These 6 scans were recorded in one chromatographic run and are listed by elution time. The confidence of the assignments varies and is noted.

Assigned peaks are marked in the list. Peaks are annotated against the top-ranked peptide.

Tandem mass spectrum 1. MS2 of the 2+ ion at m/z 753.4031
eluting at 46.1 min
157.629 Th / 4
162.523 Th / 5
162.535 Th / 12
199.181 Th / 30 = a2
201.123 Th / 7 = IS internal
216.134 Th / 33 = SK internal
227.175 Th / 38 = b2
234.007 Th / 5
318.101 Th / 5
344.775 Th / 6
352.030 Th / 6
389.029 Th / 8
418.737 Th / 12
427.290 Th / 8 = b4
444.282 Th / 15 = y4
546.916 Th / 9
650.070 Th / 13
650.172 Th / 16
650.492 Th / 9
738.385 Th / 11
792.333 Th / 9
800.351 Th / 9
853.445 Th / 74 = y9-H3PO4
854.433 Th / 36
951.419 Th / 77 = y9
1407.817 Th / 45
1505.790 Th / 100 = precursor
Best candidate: IIISKPEGGS[Phospho]PSIK, good
PTMs: phosphorylation on S10; Molecular formula: C64H113N16O23P; Order not shown by the fragments: I3-S4, P6-S10, P11-K14

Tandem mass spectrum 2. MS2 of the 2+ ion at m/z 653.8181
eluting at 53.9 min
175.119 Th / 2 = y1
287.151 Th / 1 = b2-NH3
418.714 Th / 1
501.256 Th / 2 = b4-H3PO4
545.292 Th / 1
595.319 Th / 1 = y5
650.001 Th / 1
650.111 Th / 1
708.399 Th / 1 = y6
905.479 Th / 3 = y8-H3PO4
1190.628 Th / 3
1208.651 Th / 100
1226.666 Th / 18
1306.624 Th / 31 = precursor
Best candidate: FRQS[Phospho]ISGIYR, good
PTMs: phosphorylation on S4; Molecular formula: C55H88N17O18P; Order not shown by the fragments: F1-S4, S6-Y9

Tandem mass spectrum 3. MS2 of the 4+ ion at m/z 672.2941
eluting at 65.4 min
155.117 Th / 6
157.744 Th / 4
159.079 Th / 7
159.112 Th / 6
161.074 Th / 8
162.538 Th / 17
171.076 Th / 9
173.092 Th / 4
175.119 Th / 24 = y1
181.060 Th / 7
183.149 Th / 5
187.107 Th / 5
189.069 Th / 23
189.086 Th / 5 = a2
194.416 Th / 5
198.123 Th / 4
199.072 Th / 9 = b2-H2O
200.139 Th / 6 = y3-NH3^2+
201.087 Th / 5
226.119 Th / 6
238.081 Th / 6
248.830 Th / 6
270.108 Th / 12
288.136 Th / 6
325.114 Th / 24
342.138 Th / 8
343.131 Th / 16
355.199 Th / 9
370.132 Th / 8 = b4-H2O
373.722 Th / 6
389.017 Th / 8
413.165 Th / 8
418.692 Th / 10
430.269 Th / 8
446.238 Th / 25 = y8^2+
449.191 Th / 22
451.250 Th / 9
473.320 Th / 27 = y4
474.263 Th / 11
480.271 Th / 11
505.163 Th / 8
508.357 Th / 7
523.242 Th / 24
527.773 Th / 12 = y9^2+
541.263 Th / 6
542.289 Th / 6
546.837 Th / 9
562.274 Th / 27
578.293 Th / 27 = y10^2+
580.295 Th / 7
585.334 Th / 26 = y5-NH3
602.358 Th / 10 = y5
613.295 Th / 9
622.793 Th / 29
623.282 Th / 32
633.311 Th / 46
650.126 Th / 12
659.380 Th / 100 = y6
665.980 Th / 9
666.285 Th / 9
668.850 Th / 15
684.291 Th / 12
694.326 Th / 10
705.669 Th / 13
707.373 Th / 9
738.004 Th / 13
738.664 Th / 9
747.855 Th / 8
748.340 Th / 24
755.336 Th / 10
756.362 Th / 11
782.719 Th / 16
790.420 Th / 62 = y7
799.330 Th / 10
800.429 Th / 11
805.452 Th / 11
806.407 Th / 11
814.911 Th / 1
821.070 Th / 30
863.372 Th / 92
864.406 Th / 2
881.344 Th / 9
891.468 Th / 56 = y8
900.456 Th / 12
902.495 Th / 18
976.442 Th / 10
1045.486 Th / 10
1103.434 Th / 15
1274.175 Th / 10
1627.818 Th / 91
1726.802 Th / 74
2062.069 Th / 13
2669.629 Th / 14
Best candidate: ESGNS[Phospho]TMGRTSLDDTYTMGEGLKR, speculative or ES[Phospho]GNSTMGRTSLDDTYTMGEGLKR, speculative or ESGNSTMGRTS[Phospho]LDDTYTMGEGLKR, speculative or ESGNST[Phospho]MGRTSLDDTYTMGEGLKR, speculative
Same sequence; the site is what is uncertain.

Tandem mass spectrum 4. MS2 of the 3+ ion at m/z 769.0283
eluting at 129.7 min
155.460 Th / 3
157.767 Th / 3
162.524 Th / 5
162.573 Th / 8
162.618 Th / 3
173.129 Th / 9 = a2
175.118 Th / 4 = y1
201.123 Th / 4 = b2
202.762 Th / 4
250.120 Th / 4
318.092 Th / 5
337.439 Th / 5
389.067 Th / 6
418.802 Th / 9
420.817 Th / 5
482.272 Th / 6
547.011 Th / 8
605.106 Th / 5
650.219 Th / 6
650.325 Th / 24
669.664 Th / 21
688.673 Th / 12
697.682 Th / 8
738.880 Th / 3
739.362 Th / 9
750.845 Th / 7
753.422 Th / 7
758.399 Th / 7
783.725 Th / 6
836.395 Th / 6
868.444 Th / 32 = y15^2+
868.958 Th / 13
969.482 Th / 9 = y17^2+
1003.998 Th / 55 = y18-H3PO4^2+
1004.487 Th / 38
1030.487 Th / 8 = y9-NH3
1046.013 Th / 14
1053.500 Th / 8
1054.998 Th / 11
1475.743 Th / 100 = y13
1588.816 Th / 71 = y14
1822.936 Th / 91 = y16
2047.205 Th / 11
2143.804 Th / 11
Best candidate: VTS[Phospho]DSFISELVSDREGQISR, good
PTMs: phosphorylation on S3; Molecular formula: C93H154N27O39P; Order not shown by the fragments: V1-T2, S8-S19

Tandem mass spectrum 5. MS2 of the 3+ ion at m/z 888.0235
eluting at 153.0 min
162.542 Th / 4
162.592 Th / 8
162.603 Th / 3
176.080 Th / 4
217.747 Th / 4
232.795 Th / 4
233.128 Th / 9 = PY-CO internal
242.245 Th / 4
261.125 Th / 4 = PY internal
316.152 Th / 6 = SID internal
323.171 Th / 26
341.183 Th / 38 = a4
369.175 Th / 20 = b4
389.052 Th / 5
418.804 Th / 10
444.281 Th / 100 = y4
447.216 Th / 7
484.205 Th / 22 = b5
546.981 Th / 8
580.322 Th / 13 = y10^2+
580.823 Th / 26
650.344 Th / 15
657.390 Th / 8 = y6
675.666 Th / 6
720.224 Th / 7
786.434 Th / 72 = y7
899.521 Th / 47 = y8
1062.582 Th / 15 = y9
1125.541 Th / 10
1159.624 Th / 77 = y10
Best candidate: [Gln->pyro-Glu]-QGSIDSDMEDS[Phospho]DC[Carbamidomethyl]PYIENVPSIK, tentative or [Gln->pyro-Glu]-QGSIDS[Phospho]DMEDSDC[Carbamidomethyl]PYIENVPSIK, speculative
Same sequence; the site is what is uncertain.

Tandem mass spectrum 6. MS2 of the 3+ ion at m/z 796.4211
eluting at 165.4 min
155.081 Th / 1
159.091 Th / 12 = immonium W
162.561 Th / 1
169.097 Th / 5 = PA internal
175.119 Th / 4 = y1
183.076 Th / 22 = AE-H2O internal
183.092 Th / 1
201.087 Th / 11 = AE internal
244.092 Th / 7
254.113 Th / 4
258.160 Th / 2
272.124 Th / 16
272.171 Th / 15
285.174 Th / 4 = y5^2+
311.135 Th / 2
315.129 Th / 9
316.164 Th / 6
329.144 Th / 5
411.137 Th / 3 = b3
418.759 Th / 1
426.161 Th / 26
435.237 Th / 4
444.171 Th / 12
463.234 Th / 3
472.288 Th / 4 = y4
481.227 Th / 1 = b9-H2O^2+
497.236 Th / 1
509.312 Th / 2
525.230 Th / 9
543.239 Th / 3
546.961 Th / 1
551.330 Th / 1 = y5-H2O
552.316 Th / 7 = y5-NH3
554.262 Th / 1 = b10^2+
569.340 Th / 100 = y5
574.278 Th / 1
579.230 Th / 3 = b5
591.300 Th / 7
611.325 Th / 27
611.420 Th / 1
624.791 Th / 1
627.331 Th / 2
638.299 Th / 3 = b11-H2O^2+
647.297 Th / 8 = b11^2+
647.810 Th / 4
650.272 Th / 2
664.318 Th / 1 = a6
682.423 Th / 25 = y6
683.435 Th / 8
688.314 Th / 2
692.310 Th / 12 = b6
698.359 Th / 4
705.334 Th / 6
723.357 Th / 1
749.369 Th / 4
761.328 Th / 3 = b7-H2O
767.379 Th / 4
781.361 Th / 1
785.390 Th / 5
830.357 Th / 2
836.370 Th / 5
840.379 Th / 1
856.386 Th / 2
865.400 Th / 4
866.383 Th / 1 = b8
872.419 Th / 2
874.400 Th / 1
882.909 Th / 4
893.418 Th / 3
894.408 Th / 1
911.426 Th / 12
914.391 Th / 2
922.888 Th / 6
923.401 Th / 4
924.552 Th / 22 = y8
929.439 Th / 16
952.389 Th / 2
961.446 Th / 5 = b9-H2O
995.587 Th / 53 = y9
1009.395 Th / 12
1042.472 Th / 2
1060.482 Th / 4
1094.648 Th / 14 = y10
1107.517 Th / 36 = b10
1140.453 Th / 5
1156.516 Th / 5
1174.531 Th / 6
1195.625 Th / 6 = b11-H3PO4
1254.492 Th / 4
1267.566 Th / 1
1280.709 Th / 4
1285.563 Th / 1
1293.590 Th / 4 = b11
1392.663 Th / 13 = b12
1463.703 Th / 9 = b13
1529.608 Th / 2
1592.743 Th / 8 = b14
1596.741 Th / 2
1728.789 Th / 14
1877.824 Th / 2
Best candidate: SRS[Phospho]PALSSLQWVAEILPPSIR, fair or S[Phospho]RSPALSSLQWVAEILPPSIR, speculative
Same sequence; the site is what is uncertain.

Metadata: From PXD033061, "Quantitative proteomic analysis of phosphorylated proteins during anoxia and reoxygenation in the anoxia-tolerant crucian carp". This sample is of Carassius carassius origin. Sample conditions: material: brain; extract: phosphopeptides (TiO2 enrichment). Protein cleavage by trypsin. Which instrument? Q Exactive.